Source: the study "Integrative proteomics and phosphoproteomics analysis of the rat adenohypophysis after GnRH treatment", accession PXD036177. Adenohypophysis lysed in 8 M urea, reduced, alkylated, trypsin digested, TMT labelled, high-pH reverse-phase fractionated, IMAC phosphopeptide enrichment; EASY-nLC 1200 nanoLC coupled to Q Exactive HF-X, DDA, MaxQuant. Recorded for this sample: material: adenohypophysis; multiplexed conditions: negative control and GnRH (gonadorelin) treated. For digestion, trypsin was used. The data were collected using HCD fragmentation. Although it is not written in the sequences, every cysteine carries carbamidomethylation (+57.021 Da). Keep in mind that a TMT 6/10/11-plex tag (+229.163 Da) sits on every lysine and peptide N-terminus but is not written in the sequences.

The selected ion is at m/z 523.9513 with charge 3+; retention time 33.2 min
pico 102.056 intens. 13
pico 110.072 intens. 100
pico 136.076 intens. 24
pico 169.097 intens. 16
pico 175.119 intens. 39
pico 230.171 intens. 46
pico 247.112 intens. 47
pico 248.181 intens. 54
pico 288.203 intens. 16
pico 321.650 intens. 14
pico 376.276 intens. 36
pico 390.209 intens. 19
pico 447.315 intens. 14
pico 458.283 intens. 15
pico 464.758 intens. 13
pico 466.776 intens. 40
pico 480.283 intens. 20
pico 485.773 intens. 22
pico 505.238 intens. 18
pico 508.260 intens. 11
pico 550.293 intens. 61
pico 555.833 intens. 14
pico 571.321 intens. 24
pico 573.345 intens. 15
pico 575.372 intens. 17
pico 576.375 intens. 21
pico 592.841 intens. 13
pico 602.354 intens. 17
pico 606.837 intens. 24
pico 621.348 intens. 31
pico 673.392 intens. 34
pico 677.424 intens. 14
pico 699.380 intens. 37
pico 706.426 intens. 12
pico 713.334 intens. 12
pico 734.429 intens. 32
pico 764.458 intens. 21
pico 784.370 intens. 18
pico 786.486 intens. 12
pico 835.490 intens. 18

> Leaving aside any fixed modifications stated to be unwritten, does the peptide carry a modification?
Modifications to report: none.

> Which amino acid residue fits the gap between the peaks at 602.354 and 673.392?
For a gap of 71.038, the match is alanine (A), with residue mass 71.037.

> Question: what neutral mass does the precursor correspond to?
Take the m/z, subtract 1.00728, multiply what remains by 3, and you get 1568.832 Da.

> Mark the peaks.
175.12,y1 +R
390.21,y4 +AGS
505.24,y5 +D
321.65,y6(2+) +H
713.33,y7 +A
784.37,y8 +A
602.35,b3 +MLQ
673.39,b4 +A
110.07,immonium H
230.17,intact tag

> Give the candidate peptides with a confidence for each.
MLQALAAHDAGSR
Estimated confidence: very strong
Alternatives: none

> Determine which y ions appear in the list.
y1, y4, y5, y6, y7 and y8.

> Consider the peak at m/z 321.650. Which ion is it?
m/z: 321.650 | Ion: y6(2+) | Description: the last 6 residues (HDAGSR), charge 2+